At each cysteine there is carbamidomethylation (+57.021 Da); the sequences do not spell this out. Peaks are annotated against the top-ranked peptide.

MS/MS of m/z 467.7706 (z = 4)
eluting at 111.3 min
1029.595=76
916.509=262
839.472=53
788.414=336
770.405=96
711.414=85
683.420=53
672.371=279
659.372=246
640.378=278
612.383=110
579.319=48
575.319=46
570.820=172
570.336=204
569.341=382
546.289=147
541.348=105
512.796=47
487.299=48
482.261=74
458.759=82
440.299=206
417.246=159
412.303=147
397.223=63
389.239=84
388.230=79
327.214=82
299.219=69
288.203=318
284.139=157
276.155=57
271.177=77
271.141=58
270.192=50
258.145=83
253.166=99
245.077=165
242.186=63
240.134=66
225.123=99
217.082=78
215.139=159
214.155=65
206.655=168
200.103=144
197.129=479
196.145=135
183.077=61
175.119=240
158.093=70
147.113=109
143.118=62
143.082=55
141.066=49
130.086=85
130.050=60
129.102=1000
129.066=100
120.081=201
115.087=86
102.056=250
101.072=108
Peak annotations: 175.119 y1 +R, 288.203 y2 +L, 417.246 y3 +E, 546.289 y4 +E, 659.372 y5 +L, 788.414 y6 +E, 916.509 y7 +K, 458.759 y7++, 1029.595 y8 +I, 270.192 b2 +LR, 327.214 b3 +G, 440.299 b4 +L, 569.341 b5 +E, 640.378 b6 +A, 711.414 b7 +A, 839.472 b8 +Q, 158.093 y1-NH3, 271.177 y2-NH3, 770.405 y6-H2O, 570.820 y9-NH3++, 253.166 b2-NH3, 299.219 a3, 412.303 a4, 541.348 a5, 612.383 a6, 683.420 a7, 115.087 int(AA-CO), 143.082 int(AA), 200.103 int(AQ), 240.134 int(KE-H2O), 242.186 int(IK), 258.145 int(KE), 271.141 int(AAQ), 101.072 imm(Q), 102.056 imm(E)
Peptide call: LRGLEAAQIKELEELR (confidence 0.99)
Mods: none; Chemical formula: C81H142N24O26; Calculated monoisotopic mass: 1867.0527 Da; Error: +0.3 ppm; Bond coverage: 14 of 15

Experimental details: Sample: Homo sapiens. Sample conditions: material: peripheral blood mononuclear cells; treatment: inflammatory stimulation plus dexamethasone; extract: nuclear proteins; method: Q Exactive LC-MS/MS. For digestion, trypsin was used. The experiment used HCD for fragmentation.